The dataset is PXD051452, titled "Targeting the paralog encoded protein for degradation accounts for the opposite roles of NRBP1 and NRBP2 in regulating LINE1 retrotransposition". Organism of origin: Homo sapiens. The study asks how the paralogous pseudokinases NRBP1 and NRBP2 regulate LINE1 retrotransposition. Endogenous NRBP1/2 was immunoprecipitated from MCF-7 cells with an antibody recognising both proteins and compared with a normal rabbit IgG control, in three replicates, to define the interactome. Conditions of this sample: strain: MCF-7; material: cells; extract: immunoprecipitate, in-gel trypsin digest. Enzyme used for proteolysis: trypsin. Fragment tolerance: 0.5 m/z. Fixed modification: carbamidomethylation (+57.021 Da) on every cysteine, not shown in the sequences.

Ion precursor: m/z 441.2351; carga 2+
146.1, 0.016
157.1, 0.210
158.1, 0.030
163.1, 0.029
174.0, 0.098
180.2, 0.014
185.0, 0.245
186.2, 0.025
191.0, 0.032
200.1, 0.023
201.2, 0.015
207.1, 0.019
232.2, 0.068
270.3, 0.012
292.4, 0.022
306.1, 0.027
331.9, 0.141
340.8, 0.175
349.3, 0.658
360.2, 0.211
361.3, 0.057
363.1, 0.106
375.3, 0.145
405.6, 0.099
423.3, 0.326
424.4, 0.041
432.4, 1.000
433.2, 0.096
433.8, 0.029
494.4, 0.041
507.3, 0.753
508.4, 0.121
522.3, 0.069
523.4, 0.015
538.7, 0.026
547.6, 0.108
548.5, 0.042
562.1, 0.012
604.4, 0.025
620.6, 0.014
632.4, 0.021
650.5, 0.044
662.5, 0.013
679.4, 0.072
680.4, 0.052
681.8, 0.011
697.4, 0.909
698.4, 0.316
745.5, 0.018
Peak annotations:
  157.1 y_1-H2O or a_2
  185.0 b_2
  232.2 y_2
  349.3 y_5²⁺
  360.2 y_3
  361.3 y_3 M+1
  375.3 b_3
  405.6 y_6²⁺
  432.4 precursor-H2O²⁺
  494.4 a_4
  507.3 y_4
  508.4 y_4 M+1
  522.3 b_4
  523.4 b_4 M+1
  632.4 b_5-H2O
  650.5 b_5
  697.4 y_5
  698.4 y_5 M+1
Peptide call: ALW(kyn)FQGR
How sure: 90%
Share of listed intensity explained: 75%; Backbone bonds with an ion: 5 of 6; Source protein: Matrin-3 (MATR3, P43243)